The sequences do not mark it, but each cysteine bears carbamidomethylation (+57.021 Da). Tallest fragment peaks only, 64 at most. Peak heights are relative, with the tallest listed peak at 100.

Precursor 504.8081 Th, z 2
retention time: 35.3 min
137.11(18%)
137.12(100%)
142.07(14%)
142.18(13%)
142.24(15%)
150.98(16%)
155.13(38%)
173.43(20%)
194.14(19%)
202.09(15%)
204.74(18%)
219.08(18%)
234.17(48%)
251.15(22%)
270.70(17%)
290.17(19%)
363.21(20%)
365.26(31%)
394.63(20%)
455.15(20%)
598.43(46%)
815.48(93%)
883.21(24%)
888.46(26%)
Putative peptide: GK[+8.0142]GCPK[+8.0142]PIK[+8.0142]
Reliability: confident
Modified residues: a heavy SILAC label on K2, a heavy SILAC label on K6 and a heavy SILAC label on K9
Molecular formula: C25[13C]18H77N7[15N]6O11S
Organism: Homo sapiens
Precursor neutral mass: 1007.602 Da
Order not shown by the fragments: G1-K2, G3-C4, P5-K6, P7-I8
Fragment ions: 137.12 y1-H2O | 155.13 y1 | 194.14 b2 | 365.26 y3 | 598.43 y5 | 815.48 y7

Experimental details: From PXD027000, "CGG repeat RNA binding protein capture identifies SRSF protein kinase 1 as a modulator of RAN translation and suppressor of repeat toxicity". The sample was obtained from Homo sapiens. Triplex SILAC HEK293T, PP7-tagged RNA baits captured with PCP-3xFLAG on M2 FLAG beads; on-bead DTT reduction and trypsin digestion; 50 cm PepMap C18 nano-LC, 180 min gradient; Orbitrap Fusion. The sample: strain: HEK293T; material: cells; extract: FLAG pull-down of PP7-tagged RNA. Cleaved with trypsin. Instrument and fragmentation method: Orbitrap Fusion, HCD.